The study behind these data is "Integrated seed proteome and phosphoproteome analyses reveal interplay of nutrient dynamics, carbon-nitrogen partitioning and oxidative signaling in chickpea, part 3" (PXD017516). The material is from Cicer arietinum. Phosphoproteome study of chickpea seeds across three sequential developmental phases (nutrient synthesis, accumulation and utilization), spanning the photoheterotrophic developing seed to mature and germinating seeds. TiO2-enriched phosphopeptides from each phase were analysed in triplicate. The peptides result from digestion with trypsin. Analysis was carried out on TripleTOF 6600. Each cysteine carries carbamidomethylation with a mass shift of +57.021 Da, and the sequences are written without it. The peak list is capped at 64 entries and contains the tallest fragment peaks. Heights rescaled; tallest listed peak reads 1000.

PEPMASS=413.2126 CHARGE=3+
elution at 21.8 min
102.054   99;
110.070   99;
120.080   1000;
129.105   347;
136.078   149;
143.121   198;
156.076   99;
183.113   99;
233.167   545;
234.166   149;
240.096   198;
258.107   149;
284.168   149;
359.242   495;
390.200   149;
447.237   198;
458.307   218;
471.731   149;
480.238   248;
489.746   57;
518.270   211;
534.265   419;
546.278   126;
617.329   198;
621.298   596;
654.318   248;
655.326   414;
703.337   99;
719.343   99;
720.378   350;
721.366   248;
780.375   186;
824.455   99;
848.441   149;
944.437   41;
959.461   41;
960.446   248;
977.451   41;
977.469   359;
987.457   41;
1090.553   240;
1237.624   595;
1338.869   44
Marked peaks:
284.168 → y2
447.237 → y3
534.265 → y4
621.298 → y5
720.378 → y6
848.441 → y7
977.469 → y8
1090.553 → y9
390.200 → b3
518.270 → b4
617.329 → b5
703.337 → y6-NH3
959.461 → y8-H2O
960.446 → y8-NH3
480.238 → y8-H2O^2+
233.167 → a2
1237.624 → precursor
240.096 → internal EQ-H2O
258.107 → internal EQ
102.054 → imm. E
110.070 → imm. H
120.080 → imm. F
136.078 → imm. Y
Shortlist:
1) FLEQVSSYHK [99%]
Formula: C57H84N14O17
Bonds covered: 8 of 9
Source protein: 2-alkenal reductase (NADP(+)-dependent) (LOC101503014, A0A1S2XGS2)
Location: 298-307
Protein's organism: Cicer arietinum
Stretches of unproven order: H9-K10